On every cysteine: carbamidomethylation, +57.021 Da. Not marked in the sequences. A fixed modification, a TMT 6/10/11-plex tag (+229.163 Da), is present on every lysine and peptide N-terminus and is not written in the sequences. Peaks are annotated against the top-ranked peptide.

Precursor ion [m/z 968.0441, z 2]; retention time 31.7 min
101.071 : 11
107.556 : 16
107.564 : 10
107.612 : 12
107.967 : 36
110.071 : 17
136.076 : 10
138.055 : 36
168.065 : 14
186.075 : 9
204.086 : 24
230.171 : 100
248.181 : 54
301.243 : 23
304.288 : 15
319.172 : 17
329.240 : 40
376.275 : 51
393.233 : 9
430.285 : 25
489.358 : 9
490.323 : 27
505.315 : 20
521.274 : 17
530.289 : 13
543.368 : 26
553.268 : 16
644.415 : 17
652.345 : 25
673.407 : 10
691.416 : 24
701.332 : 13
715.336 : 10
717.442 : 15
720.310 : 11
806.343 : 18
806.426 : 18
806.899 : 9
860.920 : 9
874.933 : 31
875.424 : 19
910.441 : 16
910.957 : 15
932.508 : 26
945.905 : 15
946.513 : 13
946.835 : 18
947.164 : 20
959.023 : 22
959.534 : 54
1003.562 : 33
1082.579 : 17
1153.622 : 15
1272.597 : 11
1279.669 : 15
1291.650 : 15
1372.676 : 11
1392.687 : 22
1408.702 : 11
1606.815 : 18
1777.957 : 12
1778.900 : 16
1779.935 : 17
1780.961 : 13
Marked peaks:
  101.07 imm. Q
  230.17 intact tag
  301.24 a1
  329.24 b1
  376.28 y1
  430.29 b2
  490.32 y2
  543.37 b3
  644.42 b4
  717.44 y4
  932.51 b6
  959.02 prec-H2O(2+)
  959.53 prec-NH3(2+)
  1003.56 b7
  1291.65 y9
  1392.69 y10
  1606.82 y12
Suggested sequence: VTITCQASQNINK
Estimated probability: 99%
Elemental formula: C76[13C]8H145N21[15N]2O26S; Theoretical neutral mass: 1934.0661 Da; Cleavages seen: 9 of 12; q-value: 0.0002; Precursor neutral mass: 1934.074 Da; Residues whose order the peaks leave open: C5-Q6, S8-Q9, N10-I11

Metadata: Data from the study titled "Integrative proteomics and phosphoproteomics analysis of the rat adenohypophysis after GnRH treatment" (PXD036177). The specimen is from Rattus norvegicus. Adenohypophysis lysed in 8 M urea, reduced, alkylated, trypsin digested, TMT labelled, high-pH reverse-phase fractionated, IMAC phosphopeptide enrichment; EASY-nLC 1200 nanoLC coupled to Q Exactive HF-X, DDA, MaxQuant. Conditions of this sample: material: adenohypophysis; multiplexed conditions: negative control and GnRH (gonadorelin) treated. The digestion used trypsin. Fragmentation technique: HCD.